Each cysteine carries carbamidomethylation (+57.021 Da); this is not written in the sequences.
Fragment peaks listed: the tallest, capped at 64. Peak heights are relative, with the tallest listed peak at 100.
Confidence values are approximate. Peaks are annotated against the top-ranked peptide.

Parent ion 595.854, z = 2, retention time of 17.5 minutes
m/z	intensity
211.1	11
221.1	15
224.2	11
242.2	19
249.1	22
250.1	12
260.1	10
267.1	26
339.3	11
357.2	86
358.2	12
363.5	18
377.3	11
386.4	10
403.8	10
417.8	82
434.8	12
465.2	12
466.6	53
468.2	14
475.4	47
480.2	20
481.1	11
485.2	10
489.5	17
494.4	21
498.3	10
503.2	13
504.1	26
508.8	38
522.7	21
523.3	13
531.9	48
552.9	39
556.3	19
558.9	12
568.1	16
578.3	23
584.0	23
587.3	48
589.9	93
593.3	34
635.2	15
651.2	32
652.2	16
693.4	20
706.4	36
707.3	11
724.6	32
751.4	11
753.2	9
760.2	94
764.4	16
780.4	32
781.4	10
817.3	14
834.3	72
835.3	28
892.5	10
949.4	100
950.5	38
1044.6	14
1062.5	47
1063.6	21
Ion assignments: 260.1 y2 +IK; 357.2 y3 +P; 485.2 y4 +Q; 556.3 y5 +A; 693.4 y6 +H; 764.4 y7 +A; 892.5 y9 +GA; 949.4 y10 +G; 475.4 y10²⁺; 1062.5 y11 +L; 531.9 y11²⁺; 242.2 b2 +KL; 498.3 b6; 635.2 b7 +H; 706.4 b8 +A; 834.3 b9 +Q; 417.8 b9²⁺; 1044.6 b11 +PI; 468.2 y4-NH3; 480.2 b6-H2O; 817.3 b9-NH3; 358.2 y3 M+1; 707.3 b8 M+1; 950.5 y10 M+1; 1063.6 y11 M+1
Leading candidate: KLGGAAHAQPIK
Confidence: confident, 99%
Formula: C53H91N17O14
Monoisotopic mass: 1189.6931 Da
Bond coverage: 10 of 11
Taxon: Bacillus subtilis
Observed mass: 1189.693 Da
Order not shown by the fragments: G4-A5

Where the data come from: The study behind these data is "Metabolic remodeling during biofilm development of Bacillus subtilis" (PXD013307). Sample species: Bacillus subtilis subsp. subtilis NCIB 3610 = ATCC 6051 = DSM 10. Sample details: strain: NCIB 3610; material: pellicle biofilm cells; time: 32 h. Digestion enzyme: trypsin. Fragmentation: HCD. The fragment scans are low resolution (about ±0.5 m/z).